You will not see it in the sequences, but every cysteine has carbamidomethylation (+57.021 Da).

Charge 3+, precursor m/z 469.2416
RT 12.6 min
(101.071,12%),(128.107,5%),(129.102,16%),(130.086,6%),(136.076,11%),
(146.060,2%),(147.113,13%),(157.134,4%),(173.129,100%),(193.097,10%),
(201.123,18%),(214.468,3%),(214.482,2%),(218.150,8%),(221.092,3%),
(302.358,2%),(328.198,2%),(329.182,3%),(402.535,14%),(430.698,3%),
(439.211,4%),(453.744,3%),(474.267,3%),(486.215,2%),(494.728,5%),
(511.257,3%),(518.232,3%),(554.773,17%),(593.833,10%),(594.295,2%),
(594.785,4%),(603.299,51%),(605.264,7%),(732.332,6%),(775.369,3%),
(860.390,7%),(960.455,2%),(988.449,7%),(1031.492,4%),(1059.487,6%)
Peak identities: y1 +K at 147.113, y2 +A at 218.150, y4 +QQ at 474.267, y7(2+) +RFE at 453.744, y8(2+) +D at 511.257, y9(2+) +S at 554.773, y10(3+) +P at 402.535, b2 +TV at 201.123, b10(2+) at 594.785, y1-H2O at 129.102, y1-NH3 at 130.086, y3-H2O at 328.198, y3-NH3 at 329.182, y10-H2O(2+) at 594.295, a2 at 173.129, internal PSDRFE at 732.332, Q immonium at 101.071
Top hit: TVPSDRFEQQAK [90%]; alternatively TVPSDREFQQAK [10%]
Precursor error: +2.3 ppm
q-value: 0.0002
Neutral mass: 1404.703 Da
Order taken from the database: T1-V2, R6-E8

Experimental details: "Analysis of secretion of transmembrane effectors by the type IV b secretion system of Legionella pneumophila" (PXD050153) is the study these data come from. The sample derives from Legionella pneumophila. Proteolysis: trypsin. The fragmentation method was HCD, and the measurements were made on Q Exactive.